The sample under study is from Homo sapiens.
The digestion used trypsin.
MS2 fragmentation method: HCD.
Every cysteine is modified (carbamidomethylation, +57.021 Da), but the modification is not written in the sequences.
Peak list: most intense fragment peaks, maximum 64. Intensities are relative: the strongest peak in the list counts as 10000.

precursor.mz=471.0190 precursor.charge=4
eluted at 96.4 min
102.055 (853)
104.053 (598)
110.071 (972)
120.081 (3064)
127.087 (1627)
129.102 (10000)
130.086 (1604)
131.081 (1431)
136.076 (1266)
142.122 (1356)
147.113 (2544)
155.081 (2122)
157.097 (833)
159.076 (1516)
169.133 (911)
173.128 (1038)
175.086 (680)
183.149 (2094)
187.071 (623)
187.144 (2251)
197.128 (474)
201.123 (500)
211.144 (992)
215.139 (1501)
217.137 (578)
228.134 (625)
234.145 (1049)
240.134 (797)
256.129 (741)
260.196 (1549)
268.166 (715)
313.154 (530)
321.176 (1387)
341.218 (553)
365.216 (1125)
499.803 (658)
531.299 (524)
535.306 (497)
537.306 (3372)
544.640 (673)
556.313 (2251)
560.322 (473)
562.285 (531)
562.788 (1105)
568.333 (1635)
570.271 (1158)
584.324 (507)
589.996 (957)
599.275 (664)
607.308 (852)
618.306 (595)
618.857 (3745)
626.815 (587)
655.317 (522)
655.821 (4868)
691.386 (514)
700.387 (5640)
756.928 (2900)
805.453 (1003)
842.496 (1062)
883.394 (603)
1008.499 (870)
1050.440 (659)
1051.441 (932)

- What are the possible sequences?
    ITGPLYTHRPPITISSK (99%)

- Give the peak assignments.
  147.113 [y1]; 234.145 [y2]; 321.176 [y3]; 535.306 [y5]; 842.496 [y8]; 499.803 [y9++]; 568.333 [y10++]; 618.857 [y11++]; 700.387 [y12++]; 756.928 [y13++]; 805.453 [y14++]; 537.306 [y14+++]; 556.313 [y15+++]; 589.996 [y16+++]; 215.139 [b2]; 129.102 [y1-H2O]; 130.086 [y1-NH3]; 691.386 [y12-H2O++]; 197.128 [b2-H2O]; 187.144 [a2]; 127.087 [GP-CO internal]; 131.081 [TG-CO internal]; 155.081 [GP internal]; 159.076 [TG internal]; 173.128 [IS-CO internal]; 183.149 [PL-CO internal]; 201.123 [IS internal]; 211.144 [PL internal]; 256.129 [TGP internal]; 268.166 [GPL internal]; 110.071 [immonium H]; 136.076 [immonium Y]

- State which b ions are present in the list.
  b2.